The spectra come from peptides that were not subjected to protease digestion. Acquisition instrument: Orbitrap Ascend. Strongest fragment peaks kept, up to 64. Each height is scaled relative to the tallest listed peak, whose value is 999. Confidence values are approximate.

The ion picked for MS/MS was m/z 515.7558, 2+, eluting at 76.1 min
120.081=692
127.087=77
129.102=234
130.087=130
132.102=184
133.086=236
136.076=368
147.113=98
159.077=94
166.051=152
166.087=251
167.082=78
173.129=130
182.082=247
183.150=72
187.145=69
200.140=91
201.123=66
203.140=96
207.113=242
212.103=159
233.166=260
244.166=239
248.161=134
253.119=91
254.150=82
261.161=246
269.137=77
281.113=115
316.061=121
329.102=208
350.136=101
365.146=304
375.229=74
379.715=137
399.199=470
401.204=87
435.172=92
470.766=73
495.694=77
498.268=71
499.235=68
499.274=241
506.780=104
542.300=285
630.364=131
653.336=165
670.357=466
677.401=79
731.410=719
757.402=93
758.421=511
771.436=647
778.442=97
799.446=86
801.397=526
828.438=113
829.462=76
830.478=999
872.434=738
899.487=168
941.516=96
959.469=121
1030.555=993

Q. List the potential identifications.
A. ASAMQFFTK (almost certain, 99%)

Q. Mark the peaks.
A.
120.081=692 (Imm-F)
127.087=77 (?)
129.102=234 (y1-18)
130.087=130 (y1-17)
132.102=184 (?)
133.086=236 (?)
136.076=368 (?)
147.113=98 (y1)
159.077=94 (b2)
166.051=152 (?)
166.087=251 (?)
167.082=78 (?)
173.129=130 (?)
182.082=247 (?)
183.150=72 (?)
187.145=69 (?)
200.140=91 (?)
201.123=66 (?)
203.140=96 (?)
207.113=242 (?)
212.103=159 (b3-18)
233.166=260 (?)
244.166=239 (?)
248.161=134 (y2)
253.119=91 (?)
254.150=82 (?)
261.161=246 (?)
269.137=77 (?)
281.113=115 (?)
316.061=121 (?)
329.102=208 (?)
350.136=101 (?)
365.146=304 (?)
375.229=74 (?)
379.715=137 (?)
399.199=470 (?)
401.204=87 (y6(2+))
435.172=92 (?)
470.766=73 (?)
495.694=77 (?)
498.268=71 (?)
499.235=68 (?)
499.274=241 (?)
506.780=104 (?)
542.300=285 (y4)
630.364=131 (?)
653.336=165 (y5-17)
670.357=466 (y5)
677.401=79 (?)
731.410=719 (?)
757.402=93 (?)
758.421=511 (?)
771.436=647 (?)
778.442=97 (?)
799.446=86 (?)
801.397=526 (y6)
828.438=113 (?)
829.462=76 (?)
830.478=999 (?)
872.434=738 (y7)
899.487=168 (?)
941.516=96 (?)
959.469=121 (y8)
1030.555=993 (?)